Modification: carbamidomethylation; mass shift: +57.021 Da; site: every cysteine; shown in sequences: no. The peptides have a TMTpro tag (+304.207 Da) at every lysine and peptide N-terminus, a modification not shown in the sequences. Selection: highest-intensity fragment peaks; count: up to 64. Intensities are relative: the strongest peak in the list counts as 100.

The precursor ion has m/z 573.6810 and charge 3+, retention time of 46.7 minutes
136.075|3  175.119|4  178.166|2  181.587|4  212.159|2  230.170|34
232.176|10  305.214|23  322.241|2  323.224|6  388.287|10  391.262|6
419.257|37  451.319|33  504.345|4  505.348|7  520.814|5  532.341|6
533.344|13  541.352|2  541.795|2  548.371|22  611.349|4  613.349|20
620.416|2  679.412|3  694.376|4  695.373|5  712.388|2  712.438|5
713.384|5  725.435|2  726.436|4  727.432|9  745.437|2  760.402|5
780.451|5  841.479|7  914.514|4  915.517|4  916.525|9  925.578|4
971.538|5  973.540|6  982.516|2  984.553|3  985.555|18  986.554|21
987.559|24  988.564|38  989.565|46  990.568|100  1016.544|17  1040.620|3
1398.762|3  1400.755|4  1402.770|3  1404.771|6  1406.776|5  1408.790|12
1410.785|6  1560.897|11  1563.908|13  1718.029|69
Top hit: KESSMPK, highly likely, 90%
Elemental formula: C57[13C]21H134N12[15N]6O21S | Calculated monoisotopic mass: 1718.0218 Da | Cleavages seen: 4 of 6 | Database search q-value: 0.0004 | Source protein: Apoptotic chromatin condensation inducer in the nucleus (Acin1, Q9JIX8)
Peak identities:
m/z 305.214: tag ion
m/z 451.319: y1
m/z 520.814: b4++
m/z 548.371: y2
m/z 679.412: y3
m/z 982.516: y6
m/z 1040.620: b4

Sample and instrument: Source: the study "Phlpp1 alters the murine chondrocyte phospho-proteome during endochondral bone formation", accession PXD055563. Sample organism: Mus musculus. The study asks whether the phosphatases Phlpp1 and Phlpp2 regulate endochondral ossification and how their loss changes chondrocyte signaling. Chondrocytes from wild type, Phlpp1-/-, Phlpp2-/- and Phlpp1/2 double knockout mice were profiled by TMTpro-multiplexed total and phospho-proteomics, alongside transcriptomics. Conditions of this sample: material: chondrocytes; extract: total protein (unenriched); fraction: 11. Digestion: trypsin. Data were collected on Orbitrap Fusion Lumos.